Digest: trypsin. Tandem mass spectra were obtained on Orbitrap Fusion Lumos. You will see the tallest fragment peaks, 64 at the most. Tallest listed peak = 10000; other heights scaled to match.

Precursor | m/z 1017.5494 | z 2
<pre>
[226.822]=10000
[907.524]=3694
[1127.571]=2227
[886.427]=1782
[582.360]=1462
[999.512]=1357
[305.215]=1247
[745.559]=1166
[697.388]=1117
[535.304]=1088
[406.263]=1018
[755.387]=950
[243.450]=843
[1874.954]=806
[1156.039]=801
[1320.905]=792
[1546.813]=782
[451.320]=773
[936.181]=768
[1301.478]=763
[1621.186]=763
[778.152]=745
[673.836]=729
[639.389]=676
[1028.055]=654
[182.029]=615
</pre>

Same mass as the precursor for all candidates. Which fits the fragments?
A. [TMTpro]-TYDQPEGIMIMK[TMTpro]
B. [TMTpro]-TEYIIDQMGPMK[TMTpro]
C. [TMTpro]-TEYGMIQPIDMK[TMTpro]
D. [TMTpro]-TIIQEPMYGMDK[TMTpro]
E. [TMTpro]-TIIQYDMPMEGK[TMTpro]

[TMTpro]-TEYGMIQPIDMK[TMTpro], listed as C. Matched b and y fragment ions: 3 for A, 4 for B, 10 for C, 3 for D and 2 for E.

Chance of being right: 99%
Assignments:
m/z 451.320: y1 +K[TMTpro]
m/z 582.360: y2 +M
m/z 697.388: y3 +D
m/z 907.524: y5 +PI
m/z 406.263: b1 +[TMTpro]-T
m/z 535.304: b2 +E
m/z 755.387: b4 +YG
m/z 886.427: b5 +M
m/z 999.512: b6 +I
m/z 1127.571: b7 +Q
m/z 305.215: cleaved tag